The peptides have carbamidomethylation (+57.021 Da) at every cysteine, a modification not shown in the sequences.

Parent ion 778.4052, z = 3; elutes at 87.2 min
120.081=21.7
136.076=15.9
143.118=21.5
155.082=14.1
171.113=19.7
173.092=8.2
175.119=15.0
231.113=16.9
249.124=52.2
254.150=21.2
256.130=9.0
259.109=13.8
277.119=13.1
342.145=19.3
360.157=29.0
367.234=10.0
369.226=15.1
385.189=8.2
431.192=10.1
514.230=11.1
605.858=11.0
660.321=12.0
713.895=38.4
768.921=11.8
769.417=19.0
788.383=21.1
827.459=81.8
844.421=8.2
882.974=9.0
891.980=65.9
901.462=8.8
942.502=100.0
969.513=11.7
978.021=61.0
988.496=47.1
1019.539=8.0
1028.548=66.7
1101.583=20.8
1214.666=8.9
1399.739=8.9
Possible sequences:
1. GLTTGVIYEGQLISIQQYGHR (probable, 90%)
2. EFTATEVQSETALLTWRPPR isolated at M+1 (unlikely, 5%)
Different peptides fit this precursor.
Modified residues: none; Molecular formula: C104H165N29O32; Calculated monoisotopic mass: 2332.2175 Da; Mass error: -10.2 ppm; Intensity explained: 23%; Bonds covered: 9 of 20; Protein: Fibronectin (Fn1, Q3TCF1); Organism: Mus musculus; Neutral mass: 2332.194 Da; Order not fixed by the main ion series: G1-L2, T3-E9, G10-Q11, Q17-H20
Peak identities for the leading candidate:
- 136.08: imm(Y)
- 143.12: a2+
- 171.11: b2+
- 175.12: y1+
- 254.15: b3-H2O+
- 660.32: y5+
- 788.38: y6+
- 901.46: y7+
- 988.50: y8+
- 1101.58: y9+
- 1214.67: y10+
- 1399.74: y12+

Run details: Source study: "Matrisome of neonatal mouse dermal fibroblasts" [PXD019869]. Material from Mus musculus was analysed. Recorded for this sample: material: extracellular matrix deposited by neonatal dermal fibroblasts; genotype: wild type; extract: decellularized matrix, urea solubilized, deglycosylated, Lys-C/trypsin digest. Proteolytic enzyme: trypsin. Source instrument: LTQ Orbitrap Velos.